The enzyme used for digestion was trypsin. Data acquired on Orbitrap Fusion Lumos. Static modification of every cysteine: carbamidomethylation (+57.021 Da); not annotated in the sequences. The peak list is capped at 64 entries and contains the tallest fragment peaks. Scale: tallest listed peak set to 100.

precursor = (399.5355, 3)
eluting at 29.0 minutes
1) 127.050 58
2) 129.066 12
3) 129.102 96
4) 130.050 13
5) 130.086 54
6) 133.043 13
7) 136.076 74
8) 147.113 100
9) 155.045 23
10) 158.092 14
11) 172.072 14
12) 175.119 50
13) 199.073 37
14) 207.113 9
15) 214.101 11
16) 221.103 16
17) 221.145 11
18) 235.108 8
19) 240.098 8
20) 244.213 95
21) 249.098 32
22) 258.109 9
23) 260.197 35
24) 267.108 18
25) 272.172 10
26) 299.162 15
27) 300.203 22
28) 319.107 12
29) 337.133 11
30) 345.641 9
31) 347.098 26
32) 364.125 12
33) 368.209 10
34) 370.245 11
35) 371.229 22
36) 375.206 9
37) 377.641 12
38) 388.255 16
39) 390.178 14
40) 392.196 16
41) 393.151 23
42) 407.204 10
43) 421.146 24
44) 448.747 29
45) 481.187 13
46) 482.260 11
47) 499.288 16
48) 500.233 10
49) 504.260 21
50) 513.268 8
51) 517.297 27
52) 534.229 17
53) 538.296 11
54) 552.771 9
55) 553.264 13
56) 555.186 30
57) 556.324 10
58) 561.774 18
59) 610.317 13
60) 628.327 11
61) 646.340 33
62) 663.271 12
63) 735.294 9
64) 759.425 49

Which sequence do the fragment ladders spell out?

Precursor m/z 399.5355 at 3+ works out to 1195.585 Da neutral mass.

The y-ion series, read from the C-terminus, with a start of 19.018 (water plus a proton):
y1 147.113: +128.095 = K
y2 260.197: +113.084 = L/I
y3 388.255: +128.058 = Q
y4 517.297: +129.042 = E
y5 646.340: +129.043 = E
y6 759.425: +113.085 = L/I
Remainder from the last y ion to MH+: 437.17 = a gap (residues unknown)

From these steps alone: [gap 437.17]LEEQLK. Each L may be isoleucine.

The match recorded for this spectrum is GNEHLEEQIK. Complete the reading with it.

437.17 Da is GNEH, whose residues add up to 437.166.
Peptide mass: 1195.583 Da (calculated).

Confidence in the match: confident, 99%
Peaks accounted for:
129.102: y1-H2O
130.086: y1-NH3
147.113: y1
155.045: b2-NH3
172.072: b2
260.197: y2
370.245: y3-H2O
371.229: y3-NH3
388.255: y3
421.146: b4-NH3
448.747: y7 2+
499.288: y4-H2O
500.233: int(LEEQ)
504.260: y8-H2O 2+
513.268: y8 2+
517.297: y4
534.229: b5-NH3
561.774: y9-NH3 2+
628.327: y5-H2O
646.340: y5
663.271: b6-NH3
759.425: y6